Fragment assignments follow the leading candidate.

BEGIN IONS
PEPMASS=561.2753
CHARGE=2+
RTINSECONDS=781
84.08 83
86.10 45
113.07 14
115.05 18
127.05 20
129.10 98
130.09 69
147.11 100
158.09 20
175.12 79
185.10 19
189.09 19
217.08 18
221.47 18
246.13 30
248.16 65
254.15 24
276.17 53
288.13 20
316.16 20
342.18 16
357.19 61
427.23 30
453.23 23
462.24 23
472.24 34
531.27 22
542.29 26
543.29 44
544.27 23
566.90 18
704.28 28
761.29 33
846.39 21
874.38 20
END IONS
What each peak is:
m/z 147.11: y1 +K
m/z 248.16: y2 +T
m/z 453.23: y8 2+
m/z 217.08: b2 +SE
m/z 704.28: b6
m/z 761.29: b7 +G
m/z 874.38: b8 +I
m/z 129.10: y1-H2O
m/z 130.09: y1-NH3
m/z 189.09: a2
m/z 86.10: Imm-L/I
Match: SESREDGITK (very high)
Modified residues: none
Theoretical neutral mass: 1120.5360 Da
Error: +0.0 ppm
Intensity explained: 41%
Bonds covered: 5 of 9
From protein: Aldehyde-alcohol dehydrogenase (adhE, A0A0H2ZM56)
Protein positions: 366-375
Taxon: Streptococcus pneumoniae
Observed mass: 1120.536 Da
Order not fixed by the main ion series: S1-E2, S3-D6

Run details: The study covers Streptococcus pneumoniae TIGR4 and Streptococcus pneumoniae D39. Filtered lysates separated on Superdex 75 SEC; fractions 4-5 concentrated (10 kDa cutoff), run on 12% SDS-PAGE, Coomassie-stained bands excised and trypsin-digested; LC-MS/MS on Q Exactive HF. Sample conditions: strain: TIGR4; genotype: wild type; material: cell lysate; extract: size-exclusion fractions 4-5, >10 kDa, SDS-PAGE band. Proteolysis was carried out with trypsin. Tandem mass spectra were obtained on Q Exactive HF.